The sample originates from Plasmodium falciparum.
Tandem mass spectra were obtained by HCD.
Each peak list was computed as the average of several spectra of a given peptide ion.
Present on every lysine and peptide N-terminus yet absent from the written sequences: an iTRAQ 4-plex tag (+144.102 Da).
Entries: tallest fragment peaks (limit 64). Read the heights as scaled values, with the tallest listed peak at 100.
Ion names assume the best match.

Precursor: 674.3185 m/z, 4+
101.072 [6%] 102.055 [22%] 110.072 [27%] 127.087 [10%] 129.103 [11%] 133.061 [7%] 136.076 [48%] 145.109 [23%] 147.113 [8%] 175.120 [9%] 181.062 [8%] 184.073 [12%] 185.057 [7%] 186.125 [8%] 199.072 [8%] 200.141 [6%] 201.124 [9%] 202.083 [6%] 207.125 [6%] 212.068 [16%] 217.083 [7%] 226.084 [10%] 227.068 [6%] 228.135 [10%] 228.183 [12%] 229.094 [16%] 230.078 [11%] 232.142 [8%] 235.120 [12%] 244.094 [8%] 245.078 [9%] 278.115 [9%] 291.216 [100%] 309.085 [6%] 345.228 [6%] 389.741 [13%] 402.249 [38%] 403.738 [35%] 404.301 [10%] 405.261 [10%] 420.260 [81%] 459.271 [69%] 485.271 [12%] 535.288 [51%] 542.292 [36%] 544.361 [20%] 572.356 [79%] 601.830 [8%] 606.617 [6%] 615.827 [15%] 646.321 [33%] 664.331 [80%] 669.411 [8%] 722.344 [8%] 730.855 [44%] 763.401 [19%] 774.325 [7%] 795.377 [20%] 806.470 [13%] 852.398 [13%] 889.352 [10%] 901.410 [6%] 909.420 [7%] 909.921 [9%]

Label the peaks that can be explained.
291.216 y1 +K, 420.260 y2 +E, 535.288 y3 +D, 664.331 y4 +E, 763.401 y5 +V, 232.142 b1 +S, 345.228 b2 +L, 459.271 b3 +N, 572.356 b4 +I, 669.411 b5 +P, 806.470 b6 +H, 403.738 b6(2+), 485.271 b7(2+) +Y, 542.292 b8(2+) +N, 615.827 b9(2+) +F, 730.855 b11(2+) +DD, 795.377 b12(2+) +E, 852.398 b13(2+) +N, 909.420 b14(2+) +N, 402.249 y2-H2O, 646.321 y4-H2O, 722.344 b11-NH3(2+), 544.361 a4, 200.141 internal LN-CO, 207.125 internal PH-CO, 217.083 internal DE-CO, 226.084 internal EN-H2O, 227.068 internal DE-H2O, 228.135 internal LN, 229.094 internal NN, 235.120 internal PH, 244.094 internal EN, 245.078 internal DE, 278.115 internal YN, 774.325 internal PHYNFD, 102.055 imm E, 110.072 imm H, 136.076 imm Y, 145.109 tag ion, 909.921 b14(2+) M+1

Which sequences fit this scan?
SLNIPHYNFDDENNNVEDEK (prob. 0.99)

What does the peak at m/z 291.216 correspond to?
m/z 291.216: y1, the last residue (K), charge 1+.

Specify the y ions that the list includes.
y1, y2, y3, y4 and y5.

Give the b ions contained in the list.
b1, b2, b3, b4, b5, b6, b7, b8, b9, b11, b12, b13 and b14.